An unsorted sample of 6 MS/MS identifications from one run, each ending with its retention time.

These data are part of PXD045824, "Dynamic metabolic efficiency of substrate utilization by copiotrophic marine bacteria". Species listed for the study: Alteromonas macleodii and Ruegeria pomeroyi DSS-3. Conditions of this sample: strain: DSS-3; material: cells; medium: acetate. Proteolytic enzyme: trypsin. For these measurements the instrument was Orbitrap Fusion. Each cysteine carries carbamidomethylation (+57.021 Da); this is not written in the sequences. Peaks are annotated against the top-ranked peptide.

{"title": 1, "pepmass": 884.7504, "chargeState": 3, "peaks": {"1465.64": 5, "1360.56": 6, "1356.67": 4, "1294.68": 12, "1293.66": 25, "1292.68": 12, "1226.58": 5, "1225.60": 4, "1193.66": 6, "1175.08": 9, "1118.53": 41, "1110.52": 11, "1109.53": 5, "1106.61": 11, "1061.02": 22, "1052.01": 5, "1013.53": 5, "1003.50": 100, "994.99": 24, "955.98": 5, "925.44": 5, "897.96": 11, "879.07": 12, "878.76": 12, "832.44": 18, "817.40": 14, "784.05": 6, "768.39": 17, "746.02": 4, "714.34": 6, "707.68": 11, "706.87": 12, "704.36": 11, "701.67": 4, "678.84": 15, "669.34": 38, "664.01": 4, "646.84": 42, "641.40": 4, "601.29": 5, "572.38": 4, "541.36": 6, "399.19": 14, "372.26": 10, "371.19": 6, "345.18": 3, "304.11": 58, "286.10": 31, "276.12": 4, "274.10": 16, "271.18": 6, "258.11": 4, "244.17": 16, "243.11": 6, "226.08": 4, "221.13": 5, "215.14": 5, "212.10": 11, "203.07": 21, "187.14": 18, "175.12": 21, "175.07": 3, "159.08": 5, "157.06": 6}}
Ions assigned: a2 175.07 | y1 175.12 | int. TI-CO 187.14 | b2 203.07 | int. PN 212.10 | int. TI 215.14 | y4^2 271.18 | a3 276.12 | b3-H2O 286.10 | b3 304.11 | b4-H2O 399.19 | y4 541.36 | y12^2 646.84 | y13^2 704.36 | y14^2 768.39 | y22^3 817.40 | y15^2 832.44 | parent-H2O^3 878.76 | parent-NH3^3 879.07 | y16^2 897.96 | y18-NH3^2 994.99 | y18^2 1003.50 | y19-H2O^2 1052.01 | y19^2 1061.02 | y20-H2O^2 1109.53 | y20^2 1118.53 | y21^2 1175.08 | y22^2 1225.60 | y12 1292.68 | b12 1360.56
Proposed sequence: SDTIDDPNMKQDGGGHQVSEPLRR
Reliability: 0.99
Further peaks fit a co-eluting peptide: SADADDSGSFTAATVKPK (2+, m/z 884.42): b2 159.08 | y2 244.17 | b3 274.10 | y3 372.26 | y5 572.38 | y12 1193.66
RT (min): 53.6

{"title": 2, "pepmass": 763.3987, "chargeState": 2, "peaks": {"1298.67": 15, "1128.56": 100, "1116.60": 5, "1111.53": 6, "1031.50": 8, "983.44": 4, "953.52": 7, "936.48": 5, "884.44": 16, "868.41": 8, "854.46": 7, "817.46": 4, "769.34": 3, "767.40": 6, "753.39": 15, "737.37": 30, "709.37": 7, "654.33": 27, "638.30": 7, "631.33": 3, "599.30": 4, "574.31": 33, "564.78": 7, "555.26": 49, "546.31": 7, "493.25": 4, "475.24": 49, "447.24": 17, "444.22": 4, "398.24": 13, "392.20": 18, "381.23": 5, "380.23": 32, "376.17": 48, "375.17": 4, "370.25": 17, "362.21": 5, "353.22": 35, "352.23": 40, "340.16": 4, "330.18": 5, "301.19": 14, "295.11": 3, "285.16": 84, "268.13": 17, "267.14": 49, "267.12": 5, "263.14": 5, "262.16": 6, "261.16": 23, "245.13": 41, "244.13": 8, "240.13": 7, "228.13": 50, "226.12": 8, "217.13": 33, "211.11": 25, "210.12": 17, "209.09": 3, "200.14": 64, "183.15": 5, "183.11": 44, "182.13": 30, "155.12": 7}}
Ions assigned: a2 200.14 | b2-H2O 210.12 | b2-NH3 211.11 | int. PF-CO 217.13 | b2 228.13 | y2-NH3 244.13 | int. PF 245.13 | y2 261.16 | int. VY 263.14 | int. YM-CO 267.12 | b3-H2O 267.14 | b3-NH3 268.13 | b3 285.16 | int. YM 295.11 | int. MVV 330.18 | int. VVY 362.21 | a4 370.25 | y3-NH3 375.17 | int. PFM 376.17 | b4-H2O 380.23 | y3 392.20 | b4 398.24 | int. PFMV 475.24 | int. MVVY 493.25 | y4 555.26 | y9^2 564.78 | int. PFMVV 574.31 | y5 654.33 | int. PFMVVY 737.37 | y6 753.39 | b8-H2O 854.46 | y7 884.44 | b9-H2O 953.52 | y8 1031.50 | y9-NH3 1111.53 | b10-H2O 1116.60 | y9 1128.56 | y11 1298.67
Proposed sequence: QVGIPFMVVYMNK
Reliability: 0.99
RT (min): 122.6

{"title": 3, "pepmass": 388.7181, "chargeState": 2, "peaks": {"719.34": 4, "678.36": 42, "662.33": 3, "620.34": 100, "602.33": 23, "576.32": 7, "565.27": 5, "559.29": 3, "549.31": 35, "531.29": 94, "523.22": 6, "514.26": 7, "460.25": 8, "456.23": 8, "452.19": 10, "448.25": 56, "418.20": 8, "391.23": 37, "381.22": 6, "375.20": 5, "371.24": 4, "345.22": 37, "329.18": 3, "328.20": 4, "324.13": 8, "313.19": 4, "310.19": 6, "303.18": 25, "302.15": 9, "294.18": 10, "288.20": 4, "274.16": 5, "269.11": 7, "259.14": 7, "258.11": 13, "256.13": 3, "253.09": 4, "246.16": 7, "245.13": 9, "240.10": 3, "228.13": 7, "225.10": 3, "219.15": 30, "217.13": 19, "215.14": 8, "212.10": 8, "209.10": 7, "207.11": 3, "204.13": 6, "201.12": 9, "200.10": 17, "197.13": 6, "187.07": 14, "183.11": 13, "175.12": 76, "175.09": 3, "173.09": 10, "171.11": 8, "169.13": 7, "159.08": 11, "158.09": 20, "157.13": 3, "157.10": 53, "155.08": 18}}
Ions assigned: int. GP 155.08 | b2 157.10 | int. TG 159.08 | int. VA 171.11 | int. AT 173.09 | int. PF-CO 217.13 | b3 228.13 | int. PF 245.13 | int. TGP 256.13 | y2 294.18 | int. GPF 302.15 | b4 329.18 | y3 391.23 | y4 448.25 | y5-H2O 531.29 | y5 549.31 | y6-H2O 602.33 | y6 620.34
Proposed sequence: GVATGPFK
Reliability: 0.99
RT (min): 49.0

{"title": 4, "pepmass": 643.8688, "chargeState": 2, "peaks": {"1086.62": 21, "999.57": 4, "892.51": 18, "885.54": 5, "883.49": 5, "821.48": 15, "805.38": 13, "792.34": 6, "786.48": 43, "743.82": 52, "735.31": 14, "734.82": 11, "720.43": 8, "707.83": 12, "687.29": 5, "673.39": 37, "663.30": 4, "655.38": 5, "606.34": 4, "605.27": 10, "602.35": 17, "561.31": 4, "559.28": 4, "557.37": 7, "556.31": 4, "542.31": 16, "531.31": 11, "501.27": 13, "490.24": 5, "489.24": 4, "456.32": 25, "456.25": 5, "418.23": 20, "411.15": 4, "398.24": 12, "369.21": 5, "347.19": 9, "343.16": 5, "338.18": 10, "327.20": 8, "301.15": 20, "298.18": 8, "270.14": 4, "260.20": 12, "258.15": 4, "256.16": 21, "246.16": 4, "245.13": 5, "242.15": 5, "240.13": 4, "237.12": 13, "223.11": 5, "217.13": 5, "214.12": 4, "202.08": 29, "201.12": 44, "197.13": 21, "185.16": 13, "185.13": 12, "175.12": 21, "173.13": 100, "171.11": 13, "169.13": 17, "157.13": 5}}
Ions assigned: a2 173.13 | b2 201.12 | int. IAA 256.16 | y2-H2O 258.15 | b3-H2O 270.14 | int. SNV 301.15 | int. NVI 327.20 | y3 347.19 | int. NVIA 398.24 | y4 418.23 | b5 501.27 | y5 531.31 | y6 602.35 | y7-H2O 655.38 | y7 673.39 | y8 786.48 | y9 885.54 | y11 1086.62
Proposed sequence: SISNVIAAIAAEK
Reliability: 0.99
RT (min): 115.1

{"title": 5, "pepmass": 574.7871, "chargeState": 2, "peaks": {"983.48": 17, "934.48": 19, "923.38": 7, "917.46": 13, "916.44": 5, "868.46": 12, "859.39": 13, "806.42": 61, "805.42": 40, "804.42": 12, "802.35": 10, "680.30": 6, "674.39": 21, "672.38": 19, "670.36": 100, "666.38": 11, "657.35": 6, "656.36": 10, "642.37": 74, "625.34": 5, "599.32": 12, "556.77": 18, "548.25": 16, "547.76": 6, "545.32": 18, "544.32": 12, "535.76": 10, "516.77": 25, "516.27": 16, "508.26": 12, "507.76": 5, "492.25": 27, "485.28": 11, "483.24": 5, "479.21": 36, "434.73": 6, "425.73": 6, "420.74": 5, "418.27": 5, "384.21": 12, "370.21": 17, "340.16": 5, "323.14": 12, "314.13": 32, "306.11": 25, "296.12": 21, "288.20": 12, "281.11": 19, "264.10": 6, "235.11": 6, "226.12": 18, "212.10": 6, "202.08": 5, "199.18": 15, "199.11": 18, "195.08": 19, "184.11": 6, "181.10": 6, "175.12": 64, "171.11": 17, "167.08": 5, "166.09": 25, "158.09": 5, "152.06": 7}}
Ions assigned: y1 166.09 | int. GAP 226.12 | y2 281.11 | int. PTD-H2O 296.12 | int. PTD 314.13 | b8^2 384.21 | b9-H2O^2 425.73 | b9^2 434.73 | y4 479.21 | b10-H2O^2 483.24 | b4 485.28 | b10^2 492.25 | b6 599.32 | a7 642.37 | b7 670.36 | b9 868.46 | b10 983.48
Proposed sequence: RKAEGGAPTDF
Reliability: 0.99
RT (min): 42.3

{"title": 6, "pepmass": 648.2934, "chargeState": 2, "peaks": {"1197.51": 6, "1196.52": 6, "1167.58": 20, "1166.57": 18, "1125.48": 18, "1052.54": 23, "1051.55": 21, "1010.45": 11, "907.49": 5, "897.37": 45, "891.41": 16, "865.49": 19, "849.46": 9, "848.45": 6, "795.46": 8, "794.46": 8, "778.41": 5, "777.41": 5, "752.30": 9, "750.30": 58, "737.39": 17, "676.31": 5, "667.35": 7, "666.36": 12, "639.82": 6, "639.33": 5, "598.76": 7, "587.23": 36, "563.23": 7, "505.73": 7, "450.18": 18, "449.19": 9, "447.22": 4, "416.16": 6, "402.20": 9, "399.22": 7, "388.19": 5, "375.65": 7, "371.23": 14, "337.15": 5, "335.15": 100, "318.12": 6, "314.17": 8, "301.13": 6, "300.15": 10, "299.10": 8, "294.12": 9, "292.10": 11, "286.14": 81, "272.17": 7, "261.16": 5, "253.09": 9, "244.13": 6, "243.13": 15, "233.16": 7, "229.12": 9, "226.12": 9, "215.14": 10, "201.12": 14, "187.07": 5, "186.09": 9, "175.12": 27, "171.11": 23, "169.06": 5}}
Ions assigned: b2 171.11 | y1 175.12 | int. AD 187.07 | int. DL-CO 201.12 | int. DL 229.12 | int. LF-CO 233.16 | int. HD 253.09 | int. LF 261.16 | b3 286.14 | int. ADL 300.15 | int. YH 301.13 | y2-NH3 318.12 | y2 335.15 | a4 371.23 | y5^2 375.65 | b4 399.22 | int. YHD 416.16 | int. ADLF 447.22 | y6^2 449.19 | y3 450.18 | y7^2 505.73 | y4 587.23 | y9^2 598.76 | y5 750.30 | y6 897.37 | y7 1010.45 | y8 1125.48 | y9 1196.52
Proposed sequence: VADLFYHDCR
Reliability: 0.99
RT (min): 66.2